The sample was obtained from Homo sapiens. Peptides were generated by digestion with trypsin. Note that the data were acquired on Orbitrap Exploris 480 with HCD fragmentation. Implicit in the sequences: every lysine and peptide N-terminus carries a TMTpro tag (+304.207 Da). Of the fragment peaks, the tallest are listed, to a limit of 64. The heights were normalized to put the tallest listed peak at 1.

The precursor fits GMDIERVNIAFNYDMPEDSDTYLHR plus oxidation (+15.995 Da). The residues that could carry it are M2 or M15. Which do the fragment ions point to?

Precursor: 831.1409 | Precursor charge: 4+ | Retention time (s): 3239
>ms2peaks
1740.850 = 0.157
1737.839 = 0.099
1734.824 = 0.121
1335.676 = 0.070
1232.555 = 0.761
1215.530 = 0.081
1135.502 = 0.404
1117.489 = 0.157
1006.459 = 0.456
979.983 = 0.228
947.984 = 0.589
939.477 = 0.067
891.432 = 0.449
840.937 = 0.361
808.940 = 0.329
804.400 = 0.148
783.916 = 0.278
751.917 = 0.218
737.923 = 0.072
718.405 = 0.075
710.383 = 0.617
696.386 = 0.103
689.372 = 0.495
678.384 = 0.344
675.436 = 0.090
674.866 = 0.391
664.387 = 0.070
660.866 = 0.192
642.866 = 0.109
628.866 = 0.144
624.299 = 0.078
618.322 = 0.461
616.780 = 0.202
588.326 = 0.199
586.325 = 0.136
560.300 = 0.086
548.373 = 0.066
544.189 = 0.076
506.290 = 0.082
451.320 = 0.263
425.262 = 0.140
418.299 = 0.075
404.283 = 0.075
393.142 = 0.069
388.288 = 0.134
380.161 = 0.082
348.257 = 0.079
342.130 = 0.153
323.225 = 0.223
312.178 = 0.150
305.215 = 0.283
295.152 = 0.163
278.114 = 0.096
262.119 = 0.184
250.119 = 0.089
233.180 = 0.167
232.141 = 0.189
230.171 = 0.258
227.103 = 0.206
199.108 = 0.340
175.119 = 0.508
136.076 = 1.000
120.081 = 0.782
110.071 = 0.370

The residue carrying it is M2: GM(ox)DIERVNIAFNYDMPEDSDTYLHR. Checked against b8++ at 618.322, b9++ at 674.866 and b10++ at 710.383: M2 fits, no fit for M15.

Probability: 99%
Interpreted peaks: 110.071 (immonium H), 120.081 (immonium F), 136.076 (immonium Y), 175.119 (y1+), 199.108 (int(PE-CO)), 227.103 (int(PE)), 250.119 (int(NY-CO)), 262.119 (int(FN)), 278.114 (int(NY)), 295.152 (y2-NH3+), 305.215 (cleaved tag), 312.178 (y2+), 342.130 (int(PED)), 393.142 (int(NYD)), 425.262 (y3+), 544.189 (int(PEDSD)), 560.300 (b3-CH4SO+), 588.326 (y4+), 616.780 (y10++), 618.322 (b8++), 624.299 (b3+), 674.866 (b9++), 689.372 (y5+), 710.383 (b10++), 783.916 (b11++), 804.400 (y6+), 840.937 (b12++), 891.432 (y7+), 979.983 (b14++), 1006.459 (y8+), 1117.489 (y9-H2O+), 1135.502 (y9+), 1215.530 (y10-NH3+), 1232.555 (y10+)